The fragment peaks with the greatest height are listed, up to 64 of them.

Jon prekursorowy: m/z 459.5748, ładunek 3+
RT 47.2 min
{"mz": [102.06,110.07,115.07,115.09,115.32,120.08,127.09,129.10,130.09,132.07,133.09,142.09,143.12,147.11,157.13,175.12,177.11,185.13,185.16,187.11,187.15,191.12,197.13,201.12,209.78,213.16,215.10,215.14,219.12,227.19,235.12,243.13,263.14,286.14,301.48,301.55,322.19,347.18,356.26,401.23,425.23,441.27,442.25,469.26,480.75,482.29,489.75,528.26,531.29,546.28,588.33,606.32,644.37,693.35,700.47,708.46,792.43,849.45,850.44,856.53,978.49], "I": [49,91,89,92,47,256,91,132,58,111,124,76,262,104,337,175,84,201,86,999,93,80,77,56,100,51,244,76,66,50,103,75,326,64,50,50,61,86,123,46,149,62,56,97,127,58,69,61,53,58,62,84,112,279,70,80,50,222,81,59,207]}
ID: DVALEGVSHFFR
Posterior probability: 0.99
PTMs: none
Formula: C63H93N17O18
Calculated mass: 1375.6884 Da
Precursor error: +10.2 ppm
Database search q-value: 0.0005
From protein: Ferritin light chain (FTL, P02792)
Species: Homo sapiens
Residues the ladder does not order: D1-V2
Ions assigned:
187.11	a2
157.13	int AL-CO
693.35	y5
120.08	imm(F)
215.10	b2
849.45	y7
978.49	y8
185.13	int AL
175.12	y1
425.23	y7++
480.75	y8-H2O++
469.26	y3
110.07	imm(H)
347.18	y5++
606.32	y4
243.13	int LE
489.75	y8++
286.14	b3
322.19	y2
528.26	b5
546.28	y9++
792.43	y6
102.06	imm(E)

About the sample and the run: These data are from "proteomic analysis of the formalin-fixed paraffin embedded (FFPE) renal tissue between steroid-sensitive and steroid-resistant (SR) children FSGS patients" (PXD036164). Organism: Homo sapiens. The enzyme used for digestion was trypsin. Note that the data were acquired on Q Exactive HF with HCD fragmentation.